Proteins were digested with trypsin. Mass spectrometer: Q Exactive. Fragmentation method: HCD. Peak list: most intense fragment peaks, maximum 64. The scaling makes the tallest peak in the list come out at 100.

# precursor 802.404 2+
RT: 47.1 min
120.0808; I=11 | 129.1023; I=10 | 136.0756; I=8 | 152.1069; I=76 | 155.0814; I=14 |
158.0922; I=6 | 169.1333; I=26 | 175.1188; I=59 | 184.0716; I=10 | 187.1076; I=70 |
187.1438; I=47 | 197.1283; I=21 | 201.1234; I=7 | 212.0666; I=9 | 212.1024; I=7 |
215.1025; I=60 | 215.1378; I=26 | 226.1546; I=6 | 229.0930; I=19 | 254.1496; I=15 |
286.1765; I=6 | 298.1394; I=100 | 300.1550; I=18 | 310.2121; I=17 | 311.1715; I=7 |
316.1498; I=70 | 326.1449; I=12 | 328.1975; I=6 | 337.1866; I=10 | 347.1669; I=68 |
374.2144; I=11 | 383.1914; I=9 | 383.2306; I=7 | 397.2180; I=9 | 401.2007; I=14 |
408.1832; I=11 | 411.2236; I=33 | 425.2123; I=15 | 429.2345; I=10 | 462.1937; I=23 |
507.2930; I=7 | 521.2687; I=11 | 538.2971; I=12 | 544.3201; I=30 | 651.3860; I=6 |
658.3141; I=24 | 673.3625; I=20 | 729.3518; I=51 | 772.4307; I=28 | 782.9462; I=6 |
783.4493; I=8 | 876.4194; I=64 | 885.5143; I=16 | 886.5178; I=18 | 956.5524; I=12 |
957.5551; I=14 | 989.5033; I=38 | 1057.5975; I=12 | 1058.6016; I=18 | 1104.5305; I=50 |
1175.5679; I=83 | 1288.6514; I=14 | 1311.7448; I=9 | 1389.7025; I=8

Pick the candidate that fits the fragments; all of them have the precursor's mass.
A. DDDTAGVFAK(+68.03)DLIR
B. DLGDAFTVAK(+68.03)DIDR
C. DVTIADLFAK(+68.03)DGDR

C (DVTIADLFAK(+68.03)DGDR).

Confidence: 0.99
Peak annotations:
- 120.0808: imm(F)
- 158.0922: y1-NH3
- 175.1188: y1
- 187.1076: a2
- 187.1438: int TI-CO
- 197.1283: int TI-H2O
- 201.1234: int VT
- 215.1025: b2
- 215.1378: int TI
- 286.1765: int TIA
- 298.1394: b3-H2O
- 300.1550: int IAD
- 316.1498: b3
- 347.1669: y3
- 383.1914: int AK(+68.03)D
- 401.2007: int TIAD
- 411.2236: b4-H2O
- 429.2345: b4
- 462.1937: y4
- 658.3141: y5
- 729.3518: y6
- 876.4194: y7
- 989.5033: y8
- 1104.5305: y9
- 1175.5679: y10
- 1288.6514: y11
- 1389.7025: y12